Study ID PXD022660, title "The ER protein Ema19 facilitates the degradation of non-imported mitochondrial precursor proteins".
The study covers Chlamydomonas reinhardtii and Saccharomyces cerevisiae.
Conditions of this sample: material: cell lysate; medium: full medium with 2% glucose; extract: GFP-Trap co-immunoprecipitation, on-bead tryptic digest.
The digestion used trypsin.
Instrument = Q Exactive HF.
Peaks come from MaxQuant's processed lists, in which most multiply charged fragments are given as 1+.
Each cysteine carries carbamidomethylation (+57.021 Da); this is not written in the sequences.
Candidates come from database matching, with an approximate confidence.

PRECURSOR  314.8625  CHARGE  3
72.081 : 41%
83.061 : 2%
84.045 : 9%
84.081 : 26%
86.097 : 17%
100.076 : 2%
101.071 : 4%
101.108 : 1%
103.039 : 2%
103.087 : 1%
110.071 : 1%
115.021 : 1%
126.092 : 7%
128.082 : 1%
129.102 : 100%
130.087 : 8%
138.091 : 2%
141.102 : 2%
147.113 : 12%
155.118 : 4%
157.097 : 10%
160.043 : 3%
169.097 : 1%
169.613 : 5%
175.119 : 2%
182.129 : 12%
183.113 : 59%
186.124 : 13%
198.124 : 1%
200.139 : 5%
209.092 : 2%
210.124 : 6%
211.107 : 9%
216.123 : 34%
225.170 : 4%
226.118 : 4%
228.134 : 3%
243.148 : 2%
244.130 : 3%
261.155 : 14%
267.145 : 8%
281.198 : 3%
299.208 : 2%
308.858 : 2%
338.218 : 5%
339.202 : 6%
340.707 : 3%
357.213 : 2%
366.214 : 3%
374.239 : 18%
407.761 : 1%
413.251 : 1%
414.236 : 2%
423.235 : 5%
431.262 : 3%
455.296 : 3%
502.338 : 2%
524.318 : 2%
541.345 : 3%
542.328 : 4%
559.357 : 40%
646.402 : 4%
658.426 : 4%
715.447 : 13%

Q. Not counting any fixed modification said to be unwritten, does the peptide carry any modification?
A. None to report.

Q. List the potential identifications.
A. QVGVGKLNK
How sure: confident, 99%
Other possibilities: none found

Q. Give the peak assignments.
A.
mz,ion
72.081,Imm-V
84.045,Imm-Q-NH3
84.081,Imm-K-NH3
86.097,Imm-L/I
101.071,a(1)
101.108,Imm-K
129.102,y(1)-H2O
130.087,y(1)-NH3
147.113,y(1)
200.139,a(2)
210.124,b(2)-H2O
211.107,b(2)-NH3
228.134,b(2)
243.148,y(2)-H2O
244.130,y(2)-NH3
261.155,y(2)
267.145,b(3)-H2O
299.208,int(GKL)
308.858,prec-H2O+++
357.213,y(3)-NH3
366.214,b(4)-H2O
374.239,y(3)
407.761,y(8)++
413.251,int(GKLN)
423.235,b(5)-H2O
502.338,y(4)
542.328,y(5)-NH3
559.357,y(5)
658.426,y(6)
715.447,y(7)

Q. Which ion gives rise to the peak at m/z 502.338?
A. The peak at m/z 502.338 is the ion y(4), which here means the last 4 residues (KLNK), charge 1+.